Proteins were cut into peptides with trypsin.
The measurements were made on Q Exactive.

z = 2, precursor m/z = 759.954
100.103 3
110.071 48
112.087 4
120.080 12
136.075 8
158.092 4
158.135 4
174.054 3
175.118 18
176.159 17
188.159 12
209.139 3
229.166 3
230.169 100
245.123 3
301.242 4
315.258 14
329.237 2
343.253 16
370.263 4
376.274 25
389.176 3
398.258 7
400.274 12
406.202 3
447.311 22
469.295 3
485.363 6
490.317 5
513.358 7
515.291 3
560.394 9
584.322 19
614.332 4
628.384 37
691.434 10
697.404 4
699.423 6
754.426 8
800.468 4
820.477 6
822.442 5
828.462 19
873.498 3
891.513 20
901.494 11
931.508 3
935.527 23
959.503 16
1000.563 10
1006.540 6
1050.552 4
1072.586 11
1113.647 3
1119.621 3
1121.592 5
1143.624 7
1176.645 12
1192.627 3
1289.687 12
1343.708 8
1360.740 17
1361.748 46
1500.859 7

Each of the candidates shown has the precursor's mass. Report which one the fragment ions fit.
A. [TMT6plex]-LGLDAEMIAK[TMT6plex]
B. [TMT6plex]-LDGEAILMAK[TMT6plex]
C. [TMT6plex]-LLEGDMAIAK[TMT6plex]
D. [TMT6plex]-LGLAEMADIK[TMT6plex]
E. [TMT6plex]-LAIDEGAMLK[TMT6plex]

A fits best.

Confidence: very strong
Identified fragments:
- whole tag, 230.169
- b4, 628.384
- y1, 376.274
- y2, 447.311
- y6, 891.513
- b6, 828.462
- b7, 959.503
- b1, 343.253
- a1, 315.258
- y9, 1176.645
- b2, 400.274
- b8, 1072.586
- y4, 691.434
- y3, 560.394
- b3, 513.358
- b9, 1143.624
- y7, 1006.540
- a3, 485.363
- b5, 699.423
- y5, 820.477
- a6, 800.468
- a7, 931.508
- y6-H2O, 873.498
- y8, 1119.621